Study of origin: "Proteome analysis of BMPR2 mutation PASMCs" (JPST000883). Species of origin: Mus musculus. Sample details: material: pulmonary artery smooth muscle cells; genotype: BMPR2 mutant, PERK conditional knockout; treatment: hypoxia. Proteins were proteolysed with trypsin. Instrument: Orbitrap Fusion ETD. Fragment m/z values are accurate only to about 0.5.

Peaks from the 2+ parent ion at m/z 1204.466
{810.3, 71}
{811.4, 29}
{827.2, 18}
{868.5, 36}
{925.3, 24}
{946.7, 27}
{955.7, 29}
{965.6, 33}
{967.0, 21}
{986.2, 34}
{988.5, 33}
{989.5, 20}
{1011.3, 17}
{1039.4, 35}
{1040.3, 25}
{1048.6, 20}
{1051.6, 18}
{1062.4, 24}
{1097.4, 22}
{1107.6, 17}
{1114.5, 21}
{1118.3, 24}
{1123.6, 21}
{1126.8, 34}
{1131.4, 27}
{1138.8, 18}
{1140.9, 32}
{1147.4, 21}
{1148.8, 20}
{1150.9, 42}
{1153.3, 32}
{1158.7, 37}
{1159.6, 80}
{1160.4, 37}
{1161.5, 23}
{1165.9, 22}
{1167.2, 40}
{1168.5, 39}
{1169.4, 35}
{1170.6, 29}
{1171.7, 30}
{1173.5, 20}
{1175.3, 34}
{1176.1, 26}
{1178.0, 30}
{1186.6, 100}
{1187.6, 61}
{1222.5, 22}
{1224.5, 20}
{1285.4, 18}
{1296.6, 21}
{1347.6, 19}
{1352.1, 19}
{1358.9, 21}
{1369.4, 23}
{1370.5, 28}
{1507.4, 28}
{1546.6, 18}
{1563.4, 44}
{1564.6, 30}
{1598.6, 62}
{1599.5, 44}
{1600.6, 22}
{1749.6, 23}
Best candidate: VGNVEC(+57.02)GEGHFC(+57.02)HDNQTC(+57.02)C(+57.02)K
Assignment confidence: 99%
Modified residues: carbamidomethylation on C6, carbamidomethylation on C12, carbamidomethylation on C18 and carbamidomethylation on C19; Theoretical neutral mass: 2406.9198 Da; Share of listed intensity explained: 38%; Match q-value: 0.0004; Source protein: Progranulin (Grn, P28798); Location: 512-531
Fragment annotation:
{810.3, 71} y(6)
{811.4, 29} y(6) isotope
{827.2, 18} b(8)-H2O
{868.5, 36} ?
{925.3, 24} y(7)
{946.7, 27} ?
{955.7, 29} ?
{965.6, 33} ?
{967.0, 21} ?
{986.2, 34} ?
{988.5, 33} ?
{989.5, 20} ?
{1011.3, 17} ?
{1039.4, 35} b(10)
{1040.3, 25} b(10) isotope
{1048.6, 20} ?
{1051.6, 18} ?
{1062.4, 24} y(8)
{1097.4, 22} ?
{1107.6, 17} ?
{1114.5, 21} ?
{1118.3, 24} ?
{1123.6, 21} ?
{1126.8, 34} ?
{1131.4, 27} b(19)²⁺
{1138.8, 18} ?
{1140.9, 32} ?
{1147.4, 21} ?
{1148.8, 20} ?
{1150.9, 42} ?
{1153.3, 32} ?
{1158.7, 37} ?
{1159.6, 80} ?
{1160.4, 37} ?
{1161.5, 23} ?
{1165.9, 22} ?
{1167.2, 40} ?
{1168.5, 39} b(11)-H2O
{1169.4, 35} b(11)-H2O isotope
{1170.6, 29} ?
{1171.7, 30} ?
{1173.5, 20} ?
{1175.3, 34} ?
{1176.1, 26} ?
{1178.0, 30} ?
{1186.6, 100} b(11)
{1187.6, 61} b(11) isotope
{1222.5, 22} y(9)
{1224.5, 20} ?
{1285.4, 18} ?
{1296.6, 21} ?
{1347.6, 19} ?
{1352.1, 19} ?
{1358.9, 21} ?
{1369.4, 23} y(10)
{1370.5, 28} ?
{1507.4, 28} ?
{1546.6, 18} ?
{1563.4, 44} y(12)
{1564.6, 30} y(12) isotope
{1598.6, 62} b(14)
{1599.5, 44} b(14) isotope
{1600.6, 22} ?
{1749.6, 23} y(14)